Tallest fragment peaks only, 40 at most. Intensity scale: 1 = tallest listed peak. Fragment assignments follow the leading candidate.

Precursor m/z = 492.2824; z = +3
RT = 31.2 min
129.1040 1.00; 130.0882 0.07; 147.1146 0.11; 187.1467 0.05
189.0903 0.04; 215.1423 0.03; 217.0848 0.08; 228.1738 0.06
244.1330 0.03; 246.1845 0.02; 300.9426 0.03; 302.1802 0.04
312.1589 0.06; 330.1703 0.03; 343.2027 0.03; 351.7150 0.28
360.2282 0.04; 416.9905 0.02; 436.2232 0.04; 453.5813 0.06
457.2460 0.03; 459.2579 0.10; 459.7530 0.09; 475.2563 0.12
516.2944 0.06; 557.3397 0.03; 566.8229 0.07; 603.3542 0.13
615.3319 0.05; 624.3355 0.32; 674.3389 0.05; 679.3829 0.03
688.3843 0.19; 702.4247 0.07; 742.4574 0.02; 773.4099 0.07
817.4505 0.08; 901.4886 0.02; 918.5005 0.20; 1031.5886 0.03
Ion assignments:
mz,ion
147.1146,y1 +K
246.1845,y2 +V
360.2282,y3 +N
475.2563,y4 +D
603.3542,y5 +K
302.1802,y5²⁺
702.4247,y6 +V
351.7150,y6²⁺
817.4505,y7 +D
918.5005,y8 +T
459.7530,y8²⁺
1031.5886,y9 +I
516.2944,y9²⁺
566.8229,y10²⁺ +T
624.3355,y11²⁺ +D
688.3843,y12²⁺ +K
459.2579,y12³⁺
228.1738,b2 +VK
343.2027,b3 +D
557.3397,b5 +TI
773.4099,b7 +TD
615.3319,b11²⁺
129.1040,y1-H2O
130.0882,y1-NH3
457.2460,y4-H2O
679.3829,y12-H2O²⁺
187.1467,int TI-CO
189.0903,int DT-CO
215.1423,int TI
217.0848,int DT
244.1330,int KD
312.1589,int DTI-H2O
330.1703,int DTI
Matches:
1) VKDTITDVKDNVK, 99%
Mods: none | Chemical formula: C63H111N17O23 | Calculated mass: 1473.8039 Da | Precursor mass error: +14.6 ppm | Share of listed intensity explained: 94% | Bonds covered: 12 of 12 | Precursor neutral mass: 1473.825 Da

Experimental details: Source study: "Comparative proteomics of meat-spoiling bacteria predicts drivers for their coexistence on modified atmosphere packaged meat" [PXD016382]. Digested with trypsin. Spectra from Q Exactive HF-X, fragmentation method HCD.